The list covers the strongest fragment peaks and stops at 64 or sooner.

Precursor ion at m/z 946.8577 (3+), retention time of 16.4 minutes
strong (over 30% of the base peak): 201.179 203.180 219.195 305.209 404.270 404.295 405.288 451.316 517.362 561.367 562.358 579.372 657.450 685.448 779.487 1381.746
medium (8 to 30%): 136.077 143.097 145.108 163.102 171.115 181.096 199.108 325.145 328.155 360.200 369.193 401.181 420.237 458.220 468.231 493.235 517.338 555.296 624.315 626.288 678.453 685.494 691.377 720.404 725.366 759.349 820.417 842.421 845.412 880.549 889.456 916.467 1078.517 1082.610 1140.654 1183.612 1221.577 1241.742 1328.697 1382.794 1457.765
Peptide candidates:
* (+304.21)-VLPAPTEQTSEPTTSDTTVQK(+304.21) 0.99
PTMs: an iTRAQ 8-plex tag on the N-terminus and an iTRAQ 8-plex tag on K21
Calculated monoisotopic mass: 2837.5120 Da
Precursor error: +13.8 ppm
Intensity explained: 35%
Cleavages seen: 10 of 20
Organism: Arachis hypogaea
Order not fixed by the main ion series: V1-L2, P3-A4, P5-Q8, T9-E11, P12-T14, S15-D16
Peak annotations: 451.316 [y1], 579.372 [y2], 678.453 [y3], 779.487 [y4], 880.549 [y5], 1082.610 [y7], 1381.746 [y10], 691.377 [y10++], 517.362 [b2], 685.448 [b4], 1140.654 [b8], 1457.765 [b11], 561.367 [y2-H2O], 562.358 [y2-NH3]

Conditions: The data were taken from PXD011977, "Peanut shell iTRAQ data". Organism of origin: Arachis hypogaea. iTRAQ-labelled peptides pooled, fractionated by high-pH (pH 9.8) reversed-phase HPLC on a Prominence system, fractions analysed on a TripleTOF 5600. The sample: run type: fraction series; material: shell; extract: high-pH reversed-phase peptide fraction; itraq channels: mixed treatment conditions. The enzyme used for digestion was trypsin. Analysis was carried out on TripleTOF 5600.